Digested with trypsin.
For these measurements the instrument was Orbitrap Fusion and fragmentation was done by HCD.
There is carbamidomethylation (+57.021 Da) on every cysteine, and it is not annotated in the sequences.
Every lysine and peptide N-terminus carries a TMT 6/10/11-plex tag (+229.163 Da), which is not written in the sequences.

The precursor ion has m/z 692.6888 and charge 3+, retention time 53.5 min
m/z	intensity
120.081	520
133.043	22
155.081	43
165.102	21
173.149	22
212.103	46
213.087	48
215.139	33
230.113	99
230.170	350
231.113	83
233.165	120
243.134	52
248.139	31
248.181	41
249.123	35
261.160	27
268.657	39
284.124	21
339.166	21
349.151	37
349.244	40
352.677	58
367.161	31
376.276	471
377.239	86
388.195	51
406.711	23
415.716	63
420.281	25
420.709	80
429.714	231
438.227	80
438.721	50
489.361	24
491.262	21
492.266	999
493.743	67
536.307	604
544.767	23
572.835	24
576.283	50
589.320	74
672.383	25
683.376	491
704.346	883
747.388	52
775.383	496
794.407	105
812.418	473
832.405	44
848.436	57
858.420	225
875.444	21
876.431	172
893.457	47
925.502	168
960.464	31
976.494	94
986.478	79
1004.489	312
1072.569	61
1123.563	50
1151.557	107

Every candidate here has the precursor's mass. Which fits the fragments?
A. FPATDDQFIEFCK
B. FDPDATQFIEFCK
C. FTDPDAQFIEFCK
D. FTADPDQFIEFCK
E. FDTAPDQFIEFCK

The peptide is FDPDATQFIEFCK (B). Matched fragment ions of the b and y series: 12 for A, 16 for B, 12 for C, 12 for D and 13 for E.

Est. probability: 0.99
Fragment ions: y1 +K = 376.276, y2 +C = 536.307, y2 2+ = 268.657, y3 +F = 683.376, y4 +E = 812.418, y4 2+ = 406.711, y5 +I = 925.502, y6 +F = 1072.569, b1 +F = 377.239, b2 +D = 492.266, b3 +P = 589.320, b4 +D = 704.346, b5 +A = 775.383, b6 +T = 876.431, b7 +Q = 1004.489, b8 +F = 1151.557, y4-H2O = 794.407, b6-H2O = 858.420, b7-H2O = 986.478, a1 = 349.244, a5 = 747.388, a6 = 848.436, a7 = 976.494, a8 = 1123.563, int TQ-H2O = 212.103, int DP = 213.087, int IE-CO = 215.139, int TQ = 230.113, int FI-CO = 233.165, int IE = 243.134, int FI = 261.160, int PDA = 284.124, immonium F = 120.081, immonium C(cam) = 133.043, intact tag = 230.170